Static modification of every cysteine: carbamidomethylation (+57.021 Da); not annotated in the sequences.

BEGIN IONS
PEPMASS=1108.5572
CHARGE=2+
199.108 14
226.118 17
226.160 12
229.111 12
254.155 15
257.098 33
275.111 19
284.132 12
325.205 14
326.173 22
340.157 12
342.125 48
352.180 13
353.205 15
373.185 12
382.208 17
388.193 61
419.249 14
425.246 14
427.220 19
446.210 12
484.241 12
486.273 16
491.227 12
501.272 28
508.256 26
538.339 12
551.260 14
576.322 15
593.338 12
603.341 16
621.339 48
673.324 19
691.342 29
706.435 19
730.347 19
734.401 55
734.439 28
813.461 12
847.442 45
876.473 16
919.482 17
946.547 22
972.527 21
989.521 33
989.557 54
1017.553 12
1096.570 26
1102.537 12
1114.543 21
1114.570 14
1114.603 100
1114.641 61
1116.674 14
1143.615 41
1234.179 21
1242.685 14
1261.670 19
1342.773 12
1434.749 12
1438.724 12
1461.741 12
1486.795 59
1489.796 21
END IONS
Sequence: [Acetyl]-TMLLDGGPQFPGLGVGSFGAPR [90%]
Chemical formula: C100H154N26O29S; Precursor error: -4.4 ppm; Explained intensity: 32%; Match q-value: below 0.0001; Protein: Zinc finger protein ZIC 3 (ZIC3, O60481); Taxon: Homo sapiens
Fragment annotation: y7 at 691.342 | y9 +GV at 847.442 | y11 +GL at 1017.553 | y12 +P at 1114.603 | y13 +F at 1261.670 | y15 +PQ at 1486.795 | b2 +[Acetyl]-TM at 275.111 | b3 +L at 388.193 | b4 +L at 501.272 | b6 +DG at 673.324 | b7 +G at 730.347 | b10 +PQF at 1102.537 | b2-H2O at 257.098 | internal GAP at 226.118

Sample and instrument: Sample from Homo sapiens. Sample details: material: induced pluripotent stem cells; strain: 32R1-P32. Proteins were cut into peptides with trypsin. For these measurements the instrument was TripleTOF 5600.